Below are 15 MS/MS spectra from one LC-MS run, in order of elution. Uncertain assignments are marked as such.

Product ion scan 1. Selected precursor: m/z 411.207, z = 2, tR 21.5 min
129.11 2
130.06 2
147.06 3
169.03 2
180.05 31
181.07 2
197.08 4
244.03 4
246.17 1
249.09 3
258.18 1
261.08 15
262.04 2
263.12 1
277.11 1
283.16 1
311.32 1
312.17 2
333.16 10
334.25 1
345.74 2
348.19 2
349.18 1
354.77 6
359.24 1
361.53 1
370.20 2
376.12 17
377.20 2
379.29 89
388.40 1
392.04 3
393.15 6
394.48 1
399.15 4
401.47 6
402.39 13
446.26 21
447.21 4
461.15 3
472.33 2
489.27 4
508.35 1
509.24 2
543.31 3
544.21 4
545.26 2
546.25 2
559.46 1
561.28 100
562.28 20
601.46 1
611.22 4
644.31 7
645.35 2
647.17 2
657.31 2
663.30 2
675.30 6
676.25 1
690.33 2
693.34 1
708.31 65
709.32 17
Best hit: IM(+15.99)DLGEK
ID confidence: 95%
Identified fragments: 147.06 = y1; 261.08 = b2; 333.16 = y3; 354.77 = y6^2; 376.12 = b3; 377.20 = b3 M+1; 402.39 = p-H2O^2; 446.26 = y4; 447.21 = y4 M+1; 489.27 = b4; 543.31 = y5-H2O; 544.21 = y5-NH3; 561.28 = y5; 562.28 = y5 M+1; 675.30 = b6; 676.25 = b6 M+1; 708.31 = y6; 709.32 = y6 M+1

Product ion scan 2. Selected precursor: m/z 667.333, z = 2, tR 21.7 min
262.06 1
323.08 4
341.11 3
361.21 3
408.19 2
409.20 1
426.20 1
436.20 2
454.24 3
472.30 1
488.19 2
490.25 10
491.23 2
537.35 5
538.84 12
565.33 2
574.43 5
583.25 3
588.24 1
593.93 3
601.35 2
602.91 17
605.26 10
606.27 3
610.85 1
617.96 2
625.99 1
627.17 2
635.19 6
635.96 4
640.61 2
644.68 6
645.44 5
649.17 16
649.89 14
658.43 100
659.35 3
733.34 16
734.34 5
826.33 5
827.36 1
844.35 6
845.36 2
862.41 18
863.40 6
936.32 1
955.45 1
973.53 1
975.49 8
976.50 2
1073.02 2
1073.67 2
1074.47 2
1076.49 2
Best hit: EGATLEKDEVSR
ID confidence: 50%
Lower-ranked matches: EGATIEKDEVSR, 50%
I/L variants: identical fragment masses.
Identified fragments for the leading candidate: 341.11 = b4-H2O; 361.21 = y3; 454.24 = b5-H2O; 490.25 = y4; 491.23 = y4 M+1; 538.84 = y9^2; 565.33 = y10-H2O^2; 574.43 = y10^2; 583.25 = b6-H2O; 602.91 = y11^2; 605.26 = y5; 606.27 = y5 M+1; 658.43 = p-H2O^2; 733.34 = y6; 734.34 = y6 M+1; 826.33 = b8-H2O; 862.41 = y7; 863.40 = y7 M+1; 955.45 = b9-H2O; 975.49 = y8; 976.50 = y8 M+1; 1076.49 = y9

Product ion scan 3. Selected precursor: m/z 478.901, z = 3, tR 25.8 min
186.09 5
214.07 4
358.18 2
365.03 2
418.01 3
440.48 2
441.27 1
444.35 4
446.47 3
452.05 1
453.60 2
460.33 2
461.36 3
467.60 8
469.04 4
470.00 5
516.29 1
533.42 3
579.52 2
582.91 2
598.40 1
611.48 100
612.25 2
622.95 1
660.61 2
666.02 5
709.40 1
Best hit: NVGVDNIDM(+15.99)DKAK
ID confidence: 90%
Identified fragments: 186.09 = a2; 214.07 = b2; 461.36 = y4; 467.60 = y8-NH3^2; 533.42 = y9^2; 582.91 = y10^2; 611.48 = y11^2

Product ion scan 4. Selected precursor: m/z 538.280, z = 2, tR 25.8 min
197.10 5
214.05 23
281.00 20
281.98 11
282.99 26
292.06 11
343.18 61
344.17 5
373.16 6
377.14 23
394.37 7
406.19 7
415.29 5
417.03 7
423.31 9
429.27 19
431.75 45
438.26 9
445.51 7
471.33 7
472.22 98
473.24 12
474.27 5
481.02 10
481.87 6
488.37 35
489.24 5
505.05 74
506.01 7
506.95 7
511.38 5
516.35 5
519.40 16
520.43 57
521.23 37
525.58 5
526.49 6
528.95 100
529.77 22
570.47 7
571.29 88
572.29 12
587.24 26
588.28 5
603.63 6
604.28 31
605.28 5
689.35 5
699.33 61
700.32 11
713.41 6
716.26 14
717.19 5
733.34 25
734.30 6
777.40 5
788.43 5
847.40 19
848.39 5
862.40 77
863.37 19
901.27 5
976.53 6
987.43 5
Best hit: VNYQVEPAR
ID confidence: 98%
Identified fragments: 197.10 = b2-NH3; 214.05 = b2; 343.18 = y3; 377.14 = b3; 431.75 = y7^2; 472.22 = y4; 473.24 = y4 M+1; 528.95 = p-H2O^2; 571.29 = y5; 572.29 = y5 M+1; 587.24 = b5-NH3; 588.28 = b5-NH3 M+1; 604.28 = b5; 605.28 = b5 M+1; 699.33 = y6; 700.32 = y6 M+1; 716.26 = b6-NH3; 717.19 = b6-NH3 M+1; 733.34 = b6; 734.30 = b6 M+1; 862.40 = y7; 863.37 = y7 M+1; 901.27 = b8; 976.53 = y8

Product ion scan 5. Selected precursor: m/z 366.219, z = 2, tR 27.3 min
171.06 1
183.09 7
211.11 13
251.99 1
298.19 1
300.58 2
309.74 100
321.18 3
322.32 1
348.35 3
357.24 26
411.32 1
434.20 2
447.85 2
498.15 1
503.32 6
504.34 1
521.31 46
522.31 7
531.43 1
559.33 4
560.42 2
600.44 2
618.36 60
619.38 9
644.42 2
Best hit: LPSLSSK
ID confidence: 95%
Identified fragments: 183.09 = a2; 211.11 = b2; 309.74 = y6^2; 321.18 = y3; 357.24 = p-H2O^2; 411.32 = b4; 434.20 = y4; 503.32 = y5-H2O; 521.31 = y5; 522.31 = y5 M+1; 600.44 = y6-H2O; 618.36 = y6; 619.38 = y6 M+1

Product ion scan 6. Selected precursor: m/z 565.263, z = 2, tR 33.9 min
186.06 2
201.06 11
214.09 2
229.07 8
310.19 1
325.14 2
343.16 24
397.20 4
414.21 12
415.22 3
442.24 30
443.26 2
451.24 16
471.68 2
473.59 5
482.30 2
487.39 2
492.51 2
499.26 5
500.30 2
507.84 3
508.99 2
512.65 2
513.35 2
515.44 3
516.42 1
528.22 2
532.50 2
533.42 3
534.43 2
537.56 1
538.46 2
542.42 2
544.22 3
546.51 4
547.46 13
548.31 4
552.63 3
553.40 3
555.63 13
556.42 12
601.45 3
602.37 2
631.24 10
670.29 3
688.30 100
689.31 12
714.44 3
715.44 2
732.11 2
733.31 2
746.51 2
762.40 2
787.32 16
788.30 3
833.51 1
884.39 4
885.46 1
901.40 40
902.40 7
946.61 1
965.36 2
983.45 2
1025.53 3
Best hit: DINVGSM(+15.99)SYK
ID confidence: 99%
Identified fragments: 201.06 = a2; 229.07 = b2; 310.19 = y2; 343.16 = b3; 397.20 = y3; 414.21 = a4; 442.24 = b4; 443.26 = b4 M+1; 451.24 = y8^2; 499.26 = b5; 500.30 = b5 M+1; 507.84 = y9^2; 544.22 = y4; 631.24 = y5; 670.29 = y6-H2O; 688.30 = y6; 689.31 = y6 M+1; 733.31 = b7; 787.32 = y7; 788.30 = y7 M+1; 884.39 = y8-NH3; 885.46 = y8-NH3 M+1; 901.40 = y8; 902.40 = y8 M+1; 983.45 = b9

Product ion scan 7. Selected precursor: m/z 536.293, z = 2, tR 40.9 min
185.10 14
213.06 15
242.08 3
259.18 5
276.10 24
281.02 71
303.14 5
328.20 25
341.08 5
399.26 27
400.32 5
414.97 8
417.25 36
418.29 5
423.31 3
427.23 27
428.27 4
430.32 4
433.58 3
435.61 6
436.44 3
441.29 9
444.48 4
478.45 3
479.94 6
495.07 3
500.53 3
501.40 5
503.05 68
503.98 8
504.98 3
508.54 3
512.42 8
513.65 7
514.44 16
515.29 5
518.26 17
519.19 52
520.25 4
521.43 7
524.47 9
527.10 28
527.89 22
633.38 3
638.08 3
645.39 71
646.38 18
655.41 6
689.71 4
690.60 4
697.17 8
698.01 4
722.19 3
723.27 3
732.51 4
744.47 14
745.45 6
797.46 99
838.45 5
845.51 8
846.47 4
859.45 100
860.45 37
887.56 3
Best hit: LVDVIDNGAR
ID confidence: 90%
Identified fragments: 185.10 = a2; 213.06 = b2; 303.14 = y3; 328.20 = b3; 399.26 = a4 or y4-H2O; 417.25 = y4; 418.29 = y4 M+1; 427.23 = b4; 428.27 = b4 M+1; 527.10 = p-H2O^2; 645.39 = y6; 646.38 = y6 M+1; 655.41 = b6; 744.47 = y7; 745.45 = y7 M+1; 859.45 = y8; 860.45 = y8 M+1

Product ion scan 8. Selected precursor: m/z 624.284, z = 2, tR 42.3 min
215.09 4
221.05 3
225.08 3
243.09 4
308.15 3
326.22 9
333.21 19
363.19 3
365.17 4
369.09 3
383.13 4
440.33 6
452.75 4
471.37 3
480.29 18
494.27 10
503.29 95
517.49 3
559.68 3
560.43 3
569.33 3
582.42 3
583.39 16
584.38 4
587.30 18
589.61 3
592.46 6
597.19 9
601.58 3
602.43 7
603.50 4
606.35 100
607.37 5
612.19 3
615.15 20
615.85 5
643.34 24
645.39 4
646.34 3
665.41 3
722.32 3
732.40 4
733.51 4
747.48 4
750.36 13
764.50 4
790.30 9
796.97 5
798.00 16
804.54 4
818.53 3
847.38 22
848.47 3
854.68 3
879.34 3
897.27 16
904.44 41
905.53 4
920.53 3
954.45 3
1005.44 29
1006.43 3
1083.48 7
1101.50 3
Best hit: ELTGGM(+15.99)YFGEK
ID confidence: 99%
Identified fragments: 215.09 = a2; 225.08 = b2-H2O; 243.09 = b2; 326.22 = b3-H2O; 333.21 = y3; 383.13 = b4-H2O; 440.33 = b5-H2O; 452.75 = y8^2; 480.29 = y4; 494.27 = y9-H2O^2; 503.29 = y9^2; 587.30 = b6-H2O; 615.15 = p-H2O^2; 643.34 = y5; 750.36 = b7-H2O; 790.30 = y6; 847.38 = y7; 848.47 = y7 M+1; 897.27 = b8-H2O; 904.44 = y8; 905.53 = y8 M+1; 954.45 = b9-H2O; 1005.44 = y9; 1006.43 = y9 M+1; 1083.48 = b10-H2O

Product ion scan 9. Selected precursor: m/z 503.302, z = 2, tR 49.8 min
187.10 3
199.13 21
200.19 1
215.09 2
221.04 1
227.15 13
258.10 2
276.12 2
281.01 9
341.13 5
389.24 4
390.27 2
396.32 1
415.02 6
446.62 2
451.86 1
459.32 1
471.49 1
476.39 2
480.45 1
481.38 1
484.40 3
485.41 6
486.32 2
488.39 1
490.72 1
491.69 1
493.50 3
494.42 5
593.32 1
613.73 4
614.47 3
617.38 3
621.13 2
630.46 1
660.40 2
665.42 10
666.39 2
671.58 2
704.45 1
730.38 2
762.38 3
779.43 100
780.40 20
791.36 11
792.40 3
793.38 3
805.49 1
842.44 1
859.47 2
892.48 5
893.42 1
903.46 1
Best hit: LINYLLEK
ID confidence: 90%
Identified fragments: 199.13 = a2; 227.15 = b2; 276.12 = y2; 341.13 = b3; 389.24 = y3; 484.40 = y4-H2O; 485.41 = y4-NH3; 494.42 = p-H2O^2; 617.38 = b5; 665.42 = y5; 666.39 = y5 M+1; 762.38 = y6-NH3; 779.43 = y6; 780.40 = y6 M+1; 892.48 = y7; 893.42 = y7 M+1

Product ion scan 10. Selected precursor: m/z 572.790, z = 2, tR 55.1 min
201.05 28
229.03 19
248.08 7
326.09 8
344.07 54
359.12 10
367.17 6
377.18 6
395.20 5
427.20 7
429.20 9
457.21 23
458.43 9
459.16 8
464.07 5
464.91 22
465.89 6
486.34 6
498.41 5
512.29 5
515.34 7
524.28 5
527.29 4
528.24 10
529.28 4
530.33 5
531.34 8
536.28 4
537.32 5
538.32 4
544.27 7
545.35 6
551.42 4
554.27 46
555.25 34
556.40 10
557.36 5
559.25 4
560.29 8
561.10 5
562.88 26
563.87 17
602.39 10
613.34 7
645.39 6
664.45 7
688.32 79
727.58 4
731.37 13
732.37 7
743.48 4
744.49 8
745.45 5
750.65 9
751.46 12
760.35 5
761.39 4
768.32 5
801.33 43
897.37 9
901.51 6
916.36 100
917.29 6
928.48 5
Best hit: DLDLDPVETK
ID confidence: 85%
Identified fragments: 201.05 = a2; 229.03 = b2; 248.08 = y2; 326.09 = b3-H2O; 344.07 = b3; 359.12 = y3-H2O; 377.18 = y3; 429.20 = a4; 457.21 = b4; 554.27 = b5-H2O; 688.32 = y6; 768.32 = b7; 801.33 = y7; 897.37 = b8; 916.36 = y8; 917.29 = y8 M+1

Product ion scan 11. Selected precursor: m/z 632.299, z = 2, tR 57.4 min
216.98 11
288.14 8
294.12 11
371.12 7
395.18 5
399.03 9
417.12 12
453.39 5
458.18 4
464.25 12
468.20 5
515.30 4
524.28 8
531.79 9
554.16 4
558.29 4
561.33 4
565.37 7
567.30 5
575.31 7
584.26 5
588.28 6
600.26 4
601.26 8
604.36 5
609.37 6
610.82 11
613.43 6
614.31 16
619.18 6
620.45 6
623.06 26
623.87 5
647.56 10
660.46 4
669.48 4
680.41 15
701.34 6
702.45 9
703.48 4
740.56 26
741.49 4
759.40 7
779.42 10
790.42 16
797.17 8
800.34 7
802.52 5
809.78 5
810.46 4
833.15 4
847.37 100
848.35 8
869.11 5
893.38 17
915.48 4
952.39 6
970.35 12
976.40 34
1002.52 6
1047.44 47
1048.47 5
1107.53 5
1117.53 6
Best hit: TDAEGYYGIFK
ID confidence: 98%
Identified fragments: 216.98 = b2; 288.14 = b3; 294.12 = y2; 399.03 = b4-H2O; 417.12 = b4; 464.25 = y4; 524.28 = y9^2; 619.18 = b6-H2O; 623.06 = p-H2O^2; 790.42 = y6; 800.34 = b7; 847.37 = y7; 848.35 = y7 M+1; 952.39 = b9-H2O; 970.35 = b9; 976.40 = y8; 1047.44 = y9; 1048.47 = y9 M+1; 1117.53 = b10

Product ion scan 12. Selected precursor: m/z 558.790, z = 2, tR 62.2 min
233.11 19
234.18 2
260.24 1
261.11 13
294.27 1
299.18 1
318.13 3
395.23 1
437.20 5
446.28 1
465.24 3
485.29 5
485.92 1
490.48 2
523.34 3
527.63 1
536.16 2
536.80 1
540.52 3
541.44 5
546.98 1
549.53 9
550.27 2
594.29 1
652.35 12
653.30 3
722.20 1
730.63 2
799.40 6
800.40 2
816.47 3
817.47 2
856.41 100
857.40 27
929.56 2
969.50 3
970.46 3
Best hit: LFGM(+15.99)EKFTK
ID confidence: 80%
Identified fragments: 233.11 = a2; 261.11 = b2; 318.13 = b3; 395.23 = y3; 437.20 = a4; 465.24 = b4; 523.34 = y4; 549.53 = p-H2O^2; 594.29 = b5; 652.35 = y5; 653.30 = y5 M+1; 799.40 = y6; 800.40 = y6 M+1; 856.41 = y7; 857.40 = y7 M+1; 970.46 = b8

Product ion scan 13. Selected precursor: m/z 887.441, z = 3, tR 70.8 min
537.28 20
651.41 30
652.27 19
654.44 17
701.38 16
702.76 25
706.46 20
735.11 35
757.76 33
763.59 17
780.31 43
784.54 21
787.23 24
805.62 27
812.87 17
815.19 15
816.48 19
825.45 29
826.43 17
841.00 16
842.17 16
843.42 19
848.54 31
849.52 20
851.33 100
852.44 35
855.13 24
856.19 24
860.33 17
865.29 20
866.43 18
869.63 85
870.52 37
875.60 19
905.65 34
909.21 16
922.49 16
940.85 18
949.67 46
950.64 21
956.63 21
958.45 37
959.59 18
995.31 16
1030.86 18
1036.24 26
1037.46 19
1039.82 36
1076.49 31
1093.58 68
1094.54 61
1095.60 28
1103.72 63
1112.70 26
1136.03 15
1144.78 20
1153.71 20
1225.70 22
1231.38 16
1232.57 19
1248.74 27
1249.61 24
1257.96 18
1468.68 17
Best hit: unknown

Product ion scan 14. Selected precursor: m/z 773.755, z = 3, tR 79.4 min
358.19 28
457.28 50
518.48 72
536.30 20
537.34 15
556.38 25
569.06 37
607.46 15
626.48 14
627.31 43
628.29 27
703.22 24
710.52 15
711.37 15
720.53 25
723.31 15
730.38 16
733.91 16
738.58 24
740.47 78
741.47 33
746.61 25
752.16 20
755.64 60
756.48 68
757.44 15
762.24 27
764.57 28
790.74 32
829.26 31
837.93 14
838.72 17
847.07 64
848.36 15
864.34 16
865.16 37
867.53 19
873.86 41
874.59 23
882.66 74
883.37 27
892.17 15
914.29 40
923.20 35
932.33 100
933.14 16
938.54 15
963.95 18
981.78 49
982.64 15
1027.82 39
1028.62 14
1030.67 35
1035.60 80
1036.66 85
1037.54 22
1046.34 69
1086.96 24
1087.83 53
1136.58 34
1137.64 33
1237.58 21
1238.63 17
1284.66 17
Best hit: DIEVVAINDLTTPAM(+15.99)LAYLLK
ID confidence: 99%
Identified fragments: 358.19 = b3; 457.28 = b4; 518.48 = y9^2 or y4-H2O; 536.30 = y4; 556.38 = b5; 569.06 = y10^2; 607.46 = y5; 627.31 = b6; 720.53 = y6; 740.47 = b7; 741.47 = b7 M+1; 790.74 = y14^2; 837.93 = y15-H2O^2; 847.07 = y15^2; 867.53 = y7; 882.66 = y16^2; 932.33 = y17^2; 938.54 = y8; 981.78 = y18^2; 1030.67 = b19^2; 1035.60 = y9; 1046.34 = y19^2; 1086.96 = b20^2; 1136.58 = y10; 1237.58 = y11; 1238.63 = y11 M+1; 1284.66 = b12

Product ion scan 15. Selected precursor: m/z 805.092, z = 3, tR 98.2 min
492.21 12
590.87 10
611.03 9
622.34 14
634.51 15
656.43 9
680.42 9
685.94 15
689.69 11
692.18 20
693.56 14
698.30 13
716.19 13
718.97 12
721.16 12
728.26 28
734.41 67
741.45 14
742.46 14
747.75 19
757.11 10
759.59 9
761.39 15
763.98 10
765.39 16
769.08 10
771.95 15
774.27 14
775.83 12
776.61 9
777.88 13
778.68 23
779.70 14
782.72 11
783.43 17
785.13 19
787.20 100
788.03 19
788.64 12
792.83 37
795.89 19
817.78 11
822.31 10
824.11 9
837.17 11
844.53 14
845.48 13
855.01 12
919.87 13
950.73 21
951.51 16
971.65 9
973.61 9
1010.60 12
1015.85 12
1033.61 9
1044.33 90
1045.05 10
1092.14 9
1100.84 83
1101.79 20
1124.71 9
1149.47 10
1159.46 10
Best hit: unidentified

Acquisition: The digesting enzyme was trypsin. Spectra from LTQ Orbitrap Velos, fragmentation method CID. Expect fragment mass errors of up to 0.5 m/z.